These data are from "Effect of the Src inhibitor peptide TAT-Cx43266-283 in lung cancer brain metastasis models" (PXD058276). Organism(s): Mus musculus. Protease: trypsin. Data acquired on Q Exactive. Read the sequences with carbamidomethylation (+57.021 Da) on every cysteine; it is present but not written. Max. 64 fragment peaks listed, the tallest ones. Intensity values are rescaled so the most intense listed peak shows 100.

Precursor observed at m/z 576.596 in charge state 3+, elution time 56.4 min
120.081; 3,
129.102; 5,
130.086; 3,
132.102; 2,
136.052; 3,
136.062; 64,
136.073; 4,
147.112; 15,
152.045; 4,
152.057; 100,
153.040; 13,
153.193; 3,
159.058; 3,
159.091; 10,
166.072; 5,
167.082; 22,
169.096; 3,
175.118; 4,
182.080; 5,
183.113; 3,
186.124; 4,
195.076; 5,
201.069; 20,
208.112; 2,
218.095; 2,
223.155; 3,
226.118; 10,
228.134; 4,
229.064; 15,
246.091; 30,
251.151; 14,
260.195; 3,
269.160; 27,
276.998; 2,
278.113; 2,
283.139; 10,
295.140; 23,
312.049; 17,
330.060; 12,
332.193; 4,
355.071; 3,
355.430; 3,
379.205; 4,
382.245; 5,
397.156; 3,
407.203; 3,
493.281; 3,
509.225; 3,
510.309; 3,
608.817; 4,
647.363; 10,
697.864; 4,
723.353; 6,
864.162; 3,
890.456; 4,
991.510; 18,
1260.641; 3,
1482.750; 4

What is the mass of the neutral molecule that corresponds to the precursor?
Mass (neutral) 1726.766 Da, computed as (m/z − 1.00728) × 3.

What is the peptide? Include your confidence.
MNVS[+79.9663]PQTGWHQLHL, high, 99%

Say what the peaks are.
246.091 → b2
269.160 → y2
991.510 → y8
229.064 → b2-NH3
251.151 → y2-H2O
647.363 → y5
159.091 → immonium W
382.245 → y3
608.817 → y10++
890.456 → y7
510.309 → y4
509.225 → internal-GWHQ
493.281 → y4-NH3
132.102 → y1
218.095 → a2

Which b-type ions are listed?
b2.

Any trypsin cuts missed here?
None present.

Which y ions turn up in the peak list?
y1, y2, y3, y4, y5, y7, y8 and y10.